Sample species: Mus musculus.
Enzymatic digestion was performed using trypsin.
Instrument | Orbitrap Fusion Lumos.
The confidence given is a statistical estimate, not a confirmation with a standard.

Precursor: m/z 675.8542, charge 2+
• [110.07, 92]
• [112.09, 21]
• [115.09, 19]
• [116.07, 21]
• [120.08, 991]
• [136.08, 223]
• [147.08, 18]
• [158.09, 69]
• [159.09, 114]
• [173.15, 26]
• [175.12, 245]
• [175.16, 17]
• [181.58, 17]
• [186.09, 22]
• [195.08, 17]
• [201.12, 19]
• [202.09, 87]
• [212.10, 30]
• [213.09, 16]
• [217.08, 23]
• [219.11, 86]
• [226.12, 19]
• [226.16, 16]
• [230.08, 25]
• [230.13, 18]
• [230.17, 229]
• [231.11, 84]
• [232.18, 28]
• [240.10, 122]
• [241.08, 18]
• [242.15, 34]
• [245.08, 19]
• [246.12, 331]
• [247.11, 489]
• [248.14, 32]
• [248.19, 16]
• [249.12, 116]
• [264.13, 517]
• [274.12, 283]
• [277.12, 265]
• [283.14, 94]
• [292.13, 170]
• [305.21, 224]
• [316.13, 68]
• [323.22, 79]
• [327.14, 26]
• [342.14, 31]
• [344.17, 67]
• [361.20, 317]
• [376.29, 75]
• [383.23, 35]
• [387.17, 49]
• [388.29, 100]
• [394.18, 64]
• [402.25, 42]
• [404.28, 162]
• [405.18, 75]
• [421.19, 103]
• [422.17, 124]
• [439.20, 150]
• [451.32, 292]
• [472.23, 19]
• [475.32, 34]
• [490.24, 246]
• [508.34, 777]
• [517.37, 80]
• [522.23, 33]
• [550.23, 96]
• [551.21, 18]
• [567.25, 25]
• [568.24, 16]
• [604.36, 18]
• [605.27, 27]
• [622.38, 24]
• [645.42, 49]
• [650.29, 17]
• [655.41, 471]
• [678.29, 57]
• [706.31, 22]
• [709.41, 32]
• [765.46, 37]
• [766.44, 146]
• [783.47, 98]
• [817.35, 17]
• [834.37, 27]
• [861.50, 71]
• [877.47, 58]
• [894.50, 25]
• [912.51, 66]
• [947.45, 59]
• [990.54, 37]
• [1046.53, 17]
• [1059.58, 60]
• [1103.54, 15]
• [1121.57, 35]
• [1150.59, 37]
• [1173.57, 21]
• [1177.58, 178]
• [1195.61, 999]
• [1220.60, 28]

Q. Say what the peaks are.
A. {"y_1": 451.32, "y_2": 508.34, "y_3": 655.41, "y_4": 783.47, "y_5": 912.51, "y_6": 1059.58, "b_2": 292.13, "b_3": 439.20, "b_4": 568.24, "y_4-H2O": 765.46, "y_4-NH3": 766.44, "y_5-H2O": 894.50, "b_2-H2O": 274.12, "b_3-H2O": 421.19, "b_3-NH3": 422.17, "b_4-H2O": 550.23, "b_4-NH3": 551.21, "b_5-H2O": 678.29, "a_2": 264.13, "internal-FE-CO": 249.12, "internal-FE": 277.12, "internal-FEQ-H2O": 387.17, "internal-FEQ": 405.18, "immonium F": 120.08, "immonium Y": 136.08, "whole tag": 305.21}

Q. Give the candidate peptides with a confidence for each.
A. QYFEQFGK(tmtpro)
How sure: very strong, 99%

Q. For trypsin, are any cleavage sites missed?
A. Zero missed sites.

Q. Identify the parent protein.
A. RNA-binding protein Musashi homolog 2 (Msi2, Q920Q6), residues 128 to 135; it is shared, with other genes numbering 1.

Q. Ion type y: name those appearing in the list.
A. y1, y2, y3, y4, y5 and y6.

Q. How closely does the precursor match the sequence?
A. The calculated m/z equals 675.8543; accordingly, the error equals -0.1 ppm.